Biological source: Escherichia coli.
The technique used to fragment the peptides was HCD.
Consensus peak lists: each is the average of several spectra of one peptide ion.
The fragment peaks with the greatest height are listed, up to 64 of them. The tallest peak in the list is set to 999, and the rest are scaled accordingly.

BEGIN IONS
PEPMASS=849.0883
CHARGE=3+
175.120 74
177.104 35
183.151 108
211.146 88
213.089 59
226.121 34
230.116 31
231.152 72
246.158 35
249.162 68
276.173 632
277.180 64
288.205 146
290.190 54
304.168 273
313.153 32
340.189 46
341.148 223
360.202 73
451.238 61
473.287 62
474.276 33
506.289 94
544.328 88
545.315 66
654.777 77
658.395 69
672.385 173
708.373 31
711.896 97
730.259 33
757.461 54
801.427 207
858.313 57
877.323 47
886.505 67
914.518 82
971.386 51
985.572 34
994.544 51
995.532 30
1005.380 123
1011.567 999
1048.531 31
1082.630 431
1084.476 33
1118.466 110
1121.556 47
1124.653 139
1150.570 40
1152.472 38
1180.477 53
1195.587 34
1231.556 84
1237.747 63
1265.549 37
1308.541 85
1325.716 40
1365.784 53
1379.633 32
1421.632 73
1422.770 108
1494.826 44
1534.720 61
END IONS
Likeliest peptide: (+57.02)-VFFTCDS(+57.02)HEQLLPLEQAINAR, very high
Modifications: carbamidomethylation on the N-terminus and carbamidomethylation on S7 | Calculated mass: 2544.2431 Da | Intensity explained: 61% | Bonds covered: 15 of 20 | From protein: Pyridoxal phosphate phosphatase YigL (yigL, P27848) | Position in protein: 147-167 | Organism: Escherichia coli
Ions assigned:
  1011.567 y9+
  276.173 a2+
  304.168 b2+
  801.427 y7+
  672.385 y6+
  1124.653 y10+
  183.151 internal-LP-CO
  506.289 y9++
  544.328 y5+
  211.146 internal-LP
  1308.541 b10+
  914.518 y8+
  654.777 b10++
  175.120 y1+
  360.202 y3+
  1421.632 b11+
  277.180 a2+ isotope
  1237.747 y11+
  473.287 y4+
  451.238 b3+
  1534.720 b12+
  1180.477 b9+
  1365.784 y12+
  994.544 y9-NH3+
  1121.556 y19++
  340.189 internal-PLE
  1494.826 y13+
  1150.570 b19++
  246.158 y2+
  995.532 y9-NH3+ isotope